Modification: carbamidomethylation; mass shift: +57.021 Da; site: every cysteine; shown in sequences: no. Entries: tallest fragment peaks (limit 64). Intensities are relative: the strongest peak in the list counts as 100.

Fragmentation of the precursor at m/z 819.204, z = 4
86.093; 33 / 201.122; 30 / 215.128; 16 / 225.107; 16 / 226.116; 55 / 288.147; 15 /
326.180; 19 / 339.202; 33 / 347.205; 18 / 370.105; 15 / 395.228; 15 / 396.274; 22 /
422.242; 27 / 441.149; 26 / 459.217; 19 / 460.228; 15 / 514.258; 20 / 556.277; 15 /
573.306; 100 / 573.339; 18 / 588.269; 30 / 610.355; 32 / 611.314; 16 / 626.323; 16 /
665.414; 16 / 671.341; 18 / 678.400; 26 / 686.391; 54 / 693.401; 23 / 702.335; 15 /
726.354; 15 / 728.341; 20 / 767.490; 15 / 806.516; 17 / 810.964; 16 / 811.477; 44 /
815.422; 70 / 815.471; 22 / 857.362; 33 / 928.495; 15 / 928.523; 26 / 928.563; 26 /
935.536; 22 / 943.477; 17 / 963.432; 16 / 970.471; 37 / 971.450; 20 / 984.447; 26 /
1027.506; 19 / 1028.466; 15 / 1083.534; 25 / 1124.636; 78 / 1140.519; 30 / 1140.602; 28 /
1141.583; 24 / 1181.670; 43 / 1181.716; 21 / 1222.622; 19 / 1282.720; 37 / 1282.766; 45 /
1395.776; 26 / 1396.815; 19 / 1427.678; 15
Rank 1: VAPEEGSDLELLSSLLPQLTGPVLELPEATR (0.90)
Mods: none
Share of listed intensity explained: 31%
Cleavages seen: 11 of 30
Residues the ladder does not order: V1-S14, P17-Q18, P22-V23, P27-E28, A29-R31
Marked peaks:
86.093; 33 <unassigned> / 201.122; 30 <unassigned> / 215.128; 16 <unassigned> / 225.107; 16 <unassigned> / 226.116; 55 <unassigned> / 288.147; 15 <unassigned> /
326.180; 19 <unassigned> / 339.202; 33 <unassigned> / 347.205; 18 <y3> / 370.105; 15 <unassigned> / 395.228; 15 <unassigned> / 396.274; 22 <unassigned> /
422.242; 27 <unassigned> / 441.149; 26 <unassigned> / 459.217; 19 <y4-NH3> / 460.228; 15 <unassigned> / 514.258; 20 <unassigned> / 556.277; 15 <y5-NH3> /
573.306; 100 <y5> / 573.339; 18 <unassigned> / 588.269; 30 <unassigned> / 610.355; 32 <unassigned> / 611.314; 16 <unassigned> / 626.323; 16 <unassigned> /
665.414; 16 <unassigned> / 671.341; 18 <unassigned> / 678.400; 26 <unassigned> / 686.391; 54 <y6> / 693.401; 23 <unassigned> / 702.335; 15 <unassigned> /
726.354; 15 <unassigned> / 728.341; 20 <unassigned> / 767.490; 15 <unassigned> / 806.516; 17 <unassigned> / 810.964; 16 <y15 2+> / 811.477; 44 <unassigned> /
815.422; 70 <y7> / 815.471; 22 <unassigned> / 857.362; 33 <unassigned> / 928.495; 15 <unassigned> / 928.523; 26 <y8> / 928.563; 26 <unassigned> /
935.536; 22 <unassigned> / 943.477; 17 <unassigned> / 963.432; 16 <unassigned> / 970.471; 37 <unassigned> / 971.450; 20 <unassigned> / 984.447; 26 <unassigned> /
1027.506; 19 <unassigned> / 1028.466; 15 <unassigned> / 1083.534; 25 <unassigned> / 1124.636; 78 <y10> / 1140.519; 30 <unassigned> / 1140.602; 28 <unassigned> /
1141.583; 24 <unassigned> / 1181.670; 43 <y11> / 1181.716; 21 <unassigned> / 1222.622; 19 <unassigned> / 1282.720; 37 <y12> / 1282.766; 45 <unassigned> /
1395.776; 26 <y13> / 1396.815; 19 <unassigned> / 1427.678; 15 <b14>

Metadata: Sampled organism(s): Homo sapiens. Sample conditions: strain: 414C2 induced pluripotent stem cell line; material: cells. Peptides were produced with trypsin as the protease. Note that the instrument was TripleTOF 5600.